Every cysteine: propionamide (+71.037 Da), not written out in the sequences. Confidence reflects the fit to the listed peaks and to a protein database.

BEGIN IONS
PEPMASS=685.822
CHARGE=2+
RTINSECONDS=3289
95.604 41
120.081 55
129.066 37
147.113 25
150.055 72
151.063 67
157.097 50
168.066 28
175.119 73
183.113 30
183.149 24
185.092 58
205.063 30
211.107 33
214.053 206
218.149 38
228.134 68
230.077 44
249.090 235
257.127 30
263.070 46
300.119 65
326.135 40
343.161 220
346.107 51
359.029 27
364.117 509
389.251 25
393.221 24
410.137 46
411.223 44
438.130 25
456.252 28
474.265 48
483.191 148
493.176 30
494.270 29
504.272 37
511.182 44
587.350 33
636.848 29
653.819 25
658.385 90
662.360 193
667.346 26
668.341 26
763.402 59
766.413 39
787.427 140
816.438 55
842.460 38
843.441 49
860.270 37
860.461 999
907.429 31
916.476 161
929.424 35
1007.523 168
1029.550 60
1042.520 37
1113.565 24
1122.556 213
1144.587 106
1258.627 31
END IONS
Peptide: TM(ox)DFPTPATAFR
Confidence: almost certain
Next best: none in contention
Modifications: oxidation on M2; Molecular formula: C61H91N15O19S; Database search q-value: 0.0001; Order not fixed by the main ion series: T1-M2, P7-A8, A10-F11
Matched peaks:
y1	175.12
y3	393.22
y4	494.27
y6	662.36
y7	763.40
y8	860.46
y9	1007.52
y9^2+	504.27
y10	1122.56
b2	249.09
b3	364.12
b4	511.18
y8-H2O	842.46
y8-NH3	843.44
b2-CH4SO	185.09
b3-CH4SO	300.12
b3-H2O	346.11
b4-H2O	493.18
a4	483.19
precursor-CH4SO^2+	653.82
M(ox)D internal	263.07
M(ox)DF internal	410.14
Imm-F	120.08
Another precursor seems to contribute: LNDLEEALQQAK, charge 2, m/z 686.36; its peaks: y1 147.11, y2 218.15, b2 228.13, b3 343.16, y4 474.27, y5 587.35, y6 658.39, y7 787.43, y8 916.48, y9 1029.55, y10 1144.59, y11 1258.63

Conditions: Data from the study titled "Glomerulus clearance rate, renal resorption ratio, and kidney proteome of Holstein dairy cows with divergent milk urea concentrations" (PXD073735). The analysed material came from Bos taurus. Sample details: strain: German Holstein; material: kidney cortex and medulla; medium: total mixed ration, 15% crude protein. Proteolysis was carried out with trypsin. Instrument used: Q Exactive HF.